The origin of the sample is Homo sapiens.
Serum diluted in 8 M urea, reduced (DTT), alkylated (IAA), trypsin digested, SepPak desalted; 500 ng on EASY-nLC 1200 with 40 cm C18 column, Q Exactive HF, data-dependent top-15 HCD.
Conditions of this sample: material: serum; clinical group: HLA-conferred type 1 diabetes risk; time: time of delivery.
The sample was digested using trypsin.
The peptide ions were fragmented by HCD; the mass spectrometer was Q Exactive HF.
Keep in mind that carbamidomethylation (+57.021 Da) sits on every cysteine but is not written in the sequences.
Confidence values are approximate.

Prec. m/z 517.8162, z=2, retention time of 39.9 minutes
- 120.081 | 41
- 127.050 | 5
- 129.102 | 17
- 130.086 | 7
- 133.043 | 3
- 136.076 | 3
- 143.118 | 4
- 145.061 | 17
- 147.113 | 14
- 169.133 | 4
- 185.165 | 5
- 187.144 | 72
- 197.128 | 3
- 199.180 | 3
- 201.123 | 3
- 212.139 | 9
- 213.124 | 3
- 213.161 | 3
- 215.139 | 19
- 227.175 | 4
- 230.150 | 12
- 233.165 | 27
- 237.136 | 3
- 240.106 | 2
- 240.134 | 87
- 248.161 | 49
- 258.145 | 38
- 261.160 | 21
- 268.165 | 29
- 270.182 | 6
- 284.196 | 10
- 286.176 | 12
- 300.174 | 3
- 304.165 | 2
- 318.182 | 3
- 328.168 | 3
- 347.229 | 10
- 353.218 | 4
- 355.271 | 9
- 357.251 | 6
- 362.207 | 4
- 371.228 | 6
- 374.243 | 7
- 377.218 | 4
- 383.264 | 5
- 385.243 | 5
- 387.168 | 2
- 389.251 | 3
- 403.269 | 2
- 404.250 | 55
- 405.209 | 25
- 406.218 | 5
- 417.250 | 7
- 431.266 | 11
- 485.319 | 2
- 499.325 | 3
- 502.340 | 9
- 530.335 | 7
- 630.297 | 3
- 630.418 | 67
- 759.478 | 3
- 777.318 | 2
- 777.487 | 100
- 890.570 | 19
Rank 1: [Carbamyl]-TLFLLGVTK (confidence 90%)
Intensity explained: 72%
Bonds covered: 7 of 8
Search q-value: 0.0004
Observed mass: 1033.618 Da
Residues the ladder does not order: none
Peaks accounted for:
* 147.113 = y1
* 248.161 = y2
* 347.229 = y3
* 404.250 = y4
* 630.418 = y6
* 777.487 = y7
* 389.251 = y7^2+
* 890.570 = y8
* 145.061 = b1
* 258.145 = b2
* 405.209 = b3
* 129.102 = y1-H2O
* 130.086 = y1-NH3
* 499.325 = y5-H2O
* 759.478 = y7-H2O
* 240.134 = b2-H2O
* 230.150 = a2
* 377.218 = a3
* 199.180 = internal-LL-CO
* 201.123 = internal-VT
* 227.175 = internal-LL
* 233.165 = internal-LF-CO
* 261.160 = internal-LF
* 270.182 = internal-LGV
* 284.196 = internal-LLG
* 371.228 = internal-LGVT
* 374.243 = internal-LFL
* 383.264 = internal-LLGV
* 431.266 = internal-FLLG
* 120.081 = imm F